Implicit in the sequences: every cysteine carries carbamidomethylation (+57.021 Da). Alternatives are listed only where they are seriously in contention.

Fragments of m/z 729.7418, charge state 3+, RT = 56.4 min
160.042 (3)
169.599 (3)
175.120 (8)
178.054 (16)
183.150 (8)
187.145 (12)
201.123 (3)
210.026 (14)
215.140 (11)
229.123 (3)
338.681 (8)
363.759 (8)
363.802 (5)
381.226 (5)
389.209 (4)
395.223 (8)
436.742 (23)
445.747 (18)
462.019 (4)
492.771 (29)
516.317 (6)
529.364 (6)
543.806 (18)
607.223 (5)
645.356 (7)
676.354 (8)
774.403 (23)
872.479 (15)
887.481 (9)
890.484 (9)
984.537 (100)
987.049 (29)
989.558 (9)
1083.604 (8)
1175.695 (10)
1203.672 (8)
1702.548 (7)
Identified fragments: 175.120 = y1 +R, 516.317 = y4 +LID, 645.356 = y5 +E, 774.403 = y6 +E, 887.481 = y7 +L, 984.537 = y8 +P, 492.771 = y8++, 1083.604 = y9 +V, 987.049 = y17++, 215.140 = b2 +LT, 381.226 = b7++, 890.484 = b8 +E, 445.747 = b8++, 1203.672 = b11 +LTV, 872.479 = b8-H2O, 436.742 = b8-H2O++, 543.806 = b10-H2O++, 187.145 = a2, 1175.695 = a11, 201.123 = int. TV, 676.354 = int. PGRHVE
ID: LTPGRHVELTVPLEELIDR (0.99)
Chemical formula: C97H163N27O30
Theoretical neutral mass: 2186.2059 Da
Precursor mass error: -1.1 ppm
Cleavages seen: 10 of 18
Order not shown by the fragments: L1-T2, P3-V7, L9-T10, L16-D18

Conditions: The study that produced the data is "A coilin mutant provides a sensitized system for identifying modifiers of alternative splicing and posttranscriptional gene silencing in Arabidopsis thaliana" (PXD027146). The sample material stems from Arabidopsis thaliana. Sample details: strain: Col-0; material: seedlings; time: 2 weeks old. Digestion enzyme: trypsin. Run on Q Exactive, fragmented with HCD.